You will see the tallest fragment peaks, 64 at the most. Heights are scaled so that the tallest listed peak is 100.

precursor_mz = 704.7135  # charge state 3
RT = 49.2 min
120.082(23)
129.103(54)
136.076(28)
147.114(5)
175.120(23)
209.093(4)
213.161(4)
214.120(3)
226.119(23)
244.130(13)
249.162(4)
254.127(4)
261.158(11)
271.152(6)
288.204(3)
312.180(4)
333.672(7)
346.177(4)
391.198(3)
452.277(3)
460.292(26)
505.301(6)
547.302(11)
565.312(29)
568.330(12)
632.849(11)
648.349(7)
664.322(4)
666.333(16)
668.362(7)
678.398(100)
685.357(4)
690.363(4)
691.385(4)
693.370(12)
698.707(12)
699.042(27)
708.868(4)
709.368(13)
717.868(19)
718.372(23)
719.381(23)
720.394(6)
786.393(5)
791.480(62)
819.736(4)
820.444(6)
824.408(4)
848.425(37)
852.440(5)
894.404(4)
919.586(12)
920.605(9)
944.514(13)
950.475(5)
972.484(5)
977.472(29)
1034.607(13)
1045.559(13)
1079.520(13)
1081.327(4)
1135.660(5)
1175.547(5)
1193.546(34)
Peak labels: 175.12 is y1 | 288.20 is y2 | 565.31 is y4 | 678.40 is y5 | 791.48 is y6 | 919.59 is y7 | 460.29 is y7 2+ | 1034.61 is y8 | 1135.66 is y9 | 568.33 is y9 2+ | 632.85 is y10 2+ | 271.15 is b2 | 547.30 is b4 | 648.35 is b5 | 719.38 is b6 | 848.43 is b7 | 977.47 is b8 | 1193.55 is b10 | 717.87 is b12 2+ | 254.13 is b2-NH3 | 1175.55 is b10-H2O | 708.87 is b12-H2O 2+ | 698.71 is parent-H2O 3+ | 699.04 is parent-NH3 3+ | 244.13 is internal-DK | 391.20 is internal-INY | 136.08 is Imm-Y | 718.37 is b12 2+ 13C
Leading candidate: NRYLTAEETDKIINYLR
Probability: 99%
Chemical formula: C93H150N26O30; Theoretical neutral mass: 2111.1011 Da; Mass error: +8.3 ppm; Backbone bonds with an ion: 13 of 16; Protein match: Nuclear receptor coactivator 5 (NCOA5, Q9HCD5); Residues: 352-368; Protein's organism: Homo sapiens; Measured neutral mass: 2111.119 Da

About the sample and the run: The sample was prepared from Homo sapiens. Fragmentation by HCD.